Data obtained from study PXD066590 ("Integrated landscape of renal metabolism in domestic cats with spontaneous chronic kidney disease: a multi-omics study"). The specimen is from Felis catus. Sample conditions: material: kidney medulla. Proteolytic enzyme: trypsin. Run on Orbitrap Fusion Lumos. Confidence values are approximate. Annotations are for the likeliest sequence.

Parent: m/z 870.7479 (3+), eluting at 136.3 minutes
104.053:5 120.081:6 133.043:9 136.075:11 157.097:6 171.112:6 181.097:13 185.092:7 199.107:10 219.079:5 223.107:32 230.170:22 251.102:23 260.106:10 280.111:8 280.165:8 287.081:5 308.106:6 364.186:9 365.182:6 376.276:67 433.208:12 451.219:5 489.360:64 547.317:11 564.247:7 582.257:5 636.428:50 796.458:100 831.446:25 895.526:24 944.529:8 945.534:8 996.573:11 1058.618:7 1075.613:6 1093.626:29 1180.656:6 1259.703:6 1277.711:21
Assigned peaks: 376.276 y(1) | 489.360 y(2) | 636.428 y(3) | 796.458 y(4) | 895.526 y(5) | 996.573 y(6) | 1093.626 y(7) | 547.317 y(7)²⁺ | 1180.656 y(8) | 1277.711 y(9) | 251.102 b(2) | 364.186 b(3) | 451.219 b(4) | 582.257 b(5) | 1075.613 y(7)-H2O | 1259.703 y(9)-H2O | 433.208 b(4)-H2O | 564.247 b(5)-H2O | 223.107 a(2) | 157.097 int VG | 171.112 int PT-CO | 181.097 int PT-H2O | 185.092 int SP | 199.107 int PT | 219.079 int SM | 260.106 int VC[Carbamidomethyl] | 280.111 int C[Carbamidomethyl]F-CO | 308.106 int C[Carbamidomethyl]F | 104.053 immonium M | 120.081 immonium F | 133.043 immonium C(cam) | 136.075 immonium Y | 230.170 cleaved tag
Putative IDs:
* SYLSMVGSC[Carbamidomethyl]C[Carbamidomethyl]TSPSPTVC[Carbamidomethyl]FLK[TMT6plex] (very high, 99%)
Modifications: carbamidomethylation on C9, carbamidomethylation on C10, carbamidomethylation on C18 and a TMT 6/10/11-plex tag on K21
Theoretical neutral mass: 2609.2201 Da
Backbone bonds with an ion: 13 of 20
Organism: Felis catus
Measured neutral mass: 2609.222 Da